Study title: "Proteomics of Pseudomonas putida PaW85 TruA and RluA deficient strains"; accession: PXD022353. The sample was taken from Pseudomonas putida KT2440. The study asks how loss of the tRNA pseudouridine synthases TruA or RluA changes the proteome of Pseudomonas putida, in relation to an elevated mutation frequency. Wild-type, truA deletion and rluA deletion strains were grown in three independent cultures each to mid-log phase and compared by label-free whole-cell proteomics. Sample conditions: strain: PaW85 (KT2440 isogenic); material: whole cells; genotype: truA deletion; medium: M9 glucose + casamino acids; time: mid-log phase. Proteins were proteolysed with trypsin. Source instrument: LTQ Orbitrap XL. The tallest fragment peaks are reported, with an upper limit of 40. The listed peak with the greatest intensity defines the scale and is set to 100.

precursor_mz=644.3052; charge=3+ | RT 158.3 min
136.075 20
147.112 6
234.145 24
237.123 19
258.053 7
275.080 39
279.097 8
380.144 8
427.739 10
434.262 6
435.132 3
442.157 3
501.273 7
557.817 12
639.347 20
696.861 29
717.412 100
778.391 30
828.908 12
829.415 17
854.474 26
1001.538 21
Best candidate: NC[+57.0215]TYDYLFHPSVSISK (very high, 99%)
Theoretical neutral mass: 1929.8931 Da
Precursor mass error: +0.3 ppm
From protein: DUF4223 domain-containing protein (PP_1249, Q88NG0)
Protein positions: 33-48
Protein's organism: Pseudomonas putida
Measured neutral mass: 1929.894 Da
Residues the ladder does not order: N1-C2, P10-V12, S13-I14
Ion assignments: 136.075 imm. Y, 147.112 y1, 234.145 y2, 258.053 b2-NH3, 275.080 b2, 279.097 internal YD, 380.144 internal TYD, 427.739 y8^2, 434.262 y4, 442.157 internal YDY, 501.273 y9^2, 557.817 y10^2, 639.347 y11^2, 696.861 y12^2, 717.412 y7, 778.391 y13^2, 828.908 y14^2, 829.415 y14^2 M+1, 854.474 y8, 1001.538 y9